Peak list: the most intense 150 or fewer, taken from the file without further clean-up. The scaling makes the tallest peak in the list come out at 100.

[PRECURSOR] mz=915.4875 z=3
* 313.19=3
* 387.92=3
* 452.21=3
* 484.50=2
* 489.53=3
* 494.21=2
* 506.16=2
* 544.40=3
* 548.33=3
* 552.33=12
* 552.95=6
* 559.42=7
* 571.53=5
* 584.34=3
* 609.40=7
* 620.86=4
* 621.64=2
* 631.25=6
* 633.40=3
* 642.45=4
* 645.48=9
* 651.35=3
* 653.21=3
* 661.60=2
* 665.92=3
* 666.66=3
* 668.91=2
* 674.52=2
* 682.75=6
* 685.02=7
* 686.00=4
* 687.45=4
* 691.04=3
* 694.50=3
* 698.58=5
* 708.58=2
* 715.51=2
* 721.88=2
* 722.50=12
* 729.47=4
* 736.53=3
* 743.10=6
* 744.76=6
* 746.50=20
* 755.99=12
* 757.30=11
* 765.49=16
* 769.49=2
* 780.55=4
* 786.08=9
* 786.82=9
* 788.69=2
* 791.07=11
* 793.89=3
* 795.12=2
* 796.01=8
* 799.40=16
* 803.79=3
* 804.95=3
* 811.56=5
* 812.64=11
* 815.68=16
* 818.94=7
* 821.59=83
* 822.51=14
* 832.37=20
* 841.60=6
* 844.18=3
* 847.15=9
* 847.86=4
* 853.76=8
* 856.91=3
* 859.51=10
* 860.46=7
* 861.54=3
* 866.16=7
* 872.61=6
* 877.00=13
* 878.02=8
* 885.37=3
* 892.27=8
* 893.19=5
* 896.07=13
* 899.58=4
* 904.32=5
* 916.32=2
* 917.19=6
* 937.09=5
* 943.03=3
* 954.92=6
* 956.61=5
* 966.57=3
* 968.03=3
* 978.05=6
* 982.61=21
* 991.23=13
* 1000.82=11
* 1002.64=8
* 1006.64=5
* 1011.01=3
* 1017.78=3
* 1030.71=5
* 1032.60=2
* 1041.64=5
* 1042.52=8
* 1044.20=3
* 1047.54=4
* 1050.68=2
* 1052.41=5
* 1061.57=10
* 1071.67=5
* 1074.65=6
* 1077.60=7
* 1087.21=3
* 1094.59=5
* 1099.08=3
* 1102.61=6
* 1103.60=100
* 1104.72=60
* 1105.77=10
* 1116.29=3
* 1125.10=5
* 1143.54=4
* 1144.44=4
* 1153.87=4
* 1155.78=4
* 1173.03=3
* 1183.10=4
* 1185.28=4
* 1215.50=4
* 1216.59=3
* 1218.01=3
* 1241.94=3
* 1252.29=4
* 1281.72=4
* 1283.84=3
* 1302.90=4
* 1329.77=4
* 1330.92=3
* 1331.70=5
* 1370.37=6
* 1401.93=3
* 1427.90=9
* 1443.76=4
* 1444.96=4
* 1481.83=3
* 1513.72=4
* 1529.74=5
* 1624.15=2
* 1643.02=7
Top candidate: unknown
Neutral mass: 2743.441 Da

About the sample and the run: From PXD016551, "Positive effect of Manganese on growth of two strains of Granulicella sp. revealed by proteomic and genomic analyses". In terms of species, the sample is from Granulicella sp. The study tests how manganese, the trace element that best enhanced growth, changes the cytosolic proteome of two Acidobacteria strains (Granulicella sp. 5B5 and WH15) isolated from decaying wood. Cultures grown in PSYL5 medium with MnCl2 or without trace elements were harvested at day 4 in triplicate, and protein lanes were cut into gel slices for LC-MS/MS. Enzyme: trypsin. Acquisition details: instrument LTQ Orbitrap Velos, fragmentation CID. MS2 resolution: low (0.5 m/z tolerance).